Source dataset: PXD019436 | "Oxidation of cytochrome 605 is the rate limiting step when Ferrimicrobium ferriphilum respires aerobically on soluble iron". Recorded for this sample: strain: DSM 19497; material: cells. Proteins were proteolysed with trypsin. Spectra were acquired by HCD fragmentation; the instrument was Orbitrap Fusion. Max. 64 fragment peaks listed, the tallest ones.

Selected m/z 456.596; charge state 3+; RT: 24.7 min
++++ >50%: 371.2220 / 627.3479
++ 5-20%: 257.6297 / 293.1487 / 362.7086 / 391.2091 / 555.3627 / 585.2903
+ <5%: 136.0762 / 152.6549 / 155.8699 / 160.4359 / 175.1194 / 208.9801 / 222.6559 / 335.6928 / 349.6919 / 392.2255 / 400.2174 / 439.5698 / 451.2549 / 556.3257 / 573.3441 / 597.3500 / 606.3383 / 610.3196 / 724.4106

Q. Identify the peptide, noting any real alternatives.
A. RLELDPAEIRR
Probability correct: 0.99

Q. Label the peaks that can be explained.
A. y1 at 175.1194 | y3^2 at 222.6559 | y4 at 573.3441 | y6^2 at 371.2220 | y10^2 at 606.3383 | b5 at 627.3479 | b6 at 724.4106 | b6^2 at 362.7086 | y4-NH3 at 556.3257 | b5-NH3 at 610.3196

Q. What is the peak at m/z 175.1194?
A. m/z 175.1194 is identified as y1, representing the last residue (R), charge 1+.

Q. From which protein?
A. Carbon monoxide dehydrogenase large chain (cutL1, A0A0D8FW69), residues 393 to 403.

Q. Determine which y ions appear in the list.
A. y1, y3, y4, y6 and y10.

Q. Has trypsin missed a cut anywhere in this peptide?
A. 2 in total, after R1 and R10.